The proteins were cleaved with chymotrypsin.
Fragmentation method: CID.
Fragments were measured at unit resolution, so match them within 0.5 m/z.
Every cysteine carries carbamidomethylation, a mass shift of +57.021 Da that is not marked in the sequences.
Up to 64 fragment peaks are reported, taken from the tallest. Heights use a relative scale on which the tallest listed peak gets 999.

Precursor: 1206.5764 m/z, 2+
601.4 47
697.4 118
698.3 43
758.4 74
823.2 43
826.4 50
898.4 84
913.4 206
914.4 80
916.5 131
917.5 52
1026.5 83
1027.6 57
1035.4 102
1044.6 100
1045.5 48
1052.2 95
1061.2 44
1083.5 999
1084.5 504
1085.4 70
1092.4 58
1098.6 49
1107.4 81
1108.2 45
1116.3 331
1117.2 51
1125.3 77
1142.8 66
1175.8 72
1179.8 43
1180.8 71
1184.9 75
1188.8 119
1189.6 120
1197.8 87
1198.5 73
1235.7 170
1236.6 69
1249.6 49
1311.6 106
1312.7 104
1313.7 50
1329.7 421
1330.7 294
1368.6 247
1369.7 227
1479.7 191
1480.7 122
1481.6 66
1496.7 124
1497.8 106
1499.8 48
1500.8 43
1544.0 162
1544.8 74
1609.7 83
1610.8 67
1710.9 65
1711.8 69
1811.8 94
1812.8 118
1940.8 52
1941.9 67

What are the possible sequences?
- AGTNKETTIQGLDGLSERCAQY: firm, 99%

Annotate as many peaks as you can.
697.4 -> y5, 826.4 -> y6, 913.4 -> y7, 1083.5 -> y9, 1198.5 -> y10, 1311.6 -> y11, 1368.6 -> y12, 1496.7 -> y13, 1609.7 -> y14, 1710.9 -> y15, 1811.8 -> y16, 1940.8 -> y17, 1035.4 -> y18++, 601.4 -> b6, 916.5 -> b9, 1044.6 -> b10, 1329.7 -> b13, 1499.8 -> b15, 1052.2 -> b20++, 1116.3 -> b21++, 1479.7 -> y13-NH3, 898.4 -> b9-H2O, 1026.5 -> y8 or b10-H2O, 1197.8 -> p-H2O++, 698.3 -> y5 isotope, 914.4 -> y7 isotope, 917.5 -> b9 isotope, 1045.5 -> b10 isotope, 1084.5 -> y9 isotope, 1330.7 -> b13 isotope, 1480.7 -> y13-NH3 isotope, 1497.8 -> y13 isotope, 1500.8 -> b15 isotope, 1610.8 -> y14 isotope, 1711.8 -> y15 isotope, 1812.8 -> y16 isotope, 1941.9 -> y17 isotope